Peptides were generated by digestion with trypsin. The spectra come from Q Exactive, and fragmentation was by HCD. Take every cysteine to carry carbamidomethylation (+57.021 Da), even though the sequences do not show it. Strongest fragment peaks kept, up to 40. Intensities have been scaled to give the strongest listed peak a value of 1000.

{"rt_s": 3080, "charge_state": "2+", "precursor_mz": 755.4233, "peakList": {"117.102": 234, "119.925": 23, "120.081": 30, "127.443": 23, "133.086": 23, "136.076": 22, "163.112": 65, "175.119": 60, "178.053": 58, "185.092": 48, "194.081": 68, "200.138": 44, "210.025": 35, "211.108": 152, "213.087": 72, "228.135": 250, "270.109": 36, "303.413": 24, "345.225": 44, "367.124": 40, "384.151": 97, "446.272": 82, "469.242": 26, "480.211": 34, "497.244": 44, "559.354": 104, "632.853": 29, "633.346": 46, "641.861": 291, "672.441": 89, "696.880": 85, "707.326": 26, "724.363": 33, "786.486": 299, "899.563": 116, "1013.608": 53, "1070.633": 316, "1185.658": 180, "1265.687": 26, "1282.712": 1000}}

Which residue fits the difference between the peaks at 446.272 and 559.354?
The observed gap, 113.082, agrees with the residue mass of leucine or isoleucine (L/I), 113.084.

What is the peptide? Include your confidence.
VQPNGDINLLTGIR, 0.99

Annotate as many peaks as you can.
- y1, 175.119
- a2, 200.138
- b2-NH3, 211.108
- b2, 228.135
- y3, 345.225
- internal PNGD, 384.151
- y4, 446.272
- y5, 559.354
- y12-H2O(2+), 632.853
- y12-NH3(2+), 633.346
- y12(2+), 641.861
- y6, 672.441
- y13-H2O(2+), 696.880
- b7, 724.363
- y7, 786.486
- y8, 899.563
- y11, 1185.658
- y12-NH3, 1265.687
- y12, 1282.712

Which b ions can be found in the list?
b2 and b7.

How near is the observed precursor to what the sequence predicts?
Since the calculated m/z is 755.4228, the error works out to +0.6 ppm.

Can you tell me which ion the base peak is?
m/z 1282.712, ion y12, the last 12 residues (PNGDINLLTGIR), charge 1+.

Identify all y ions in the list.
y1, y3, y4, y5, y6, y7, y8, y11 and y12.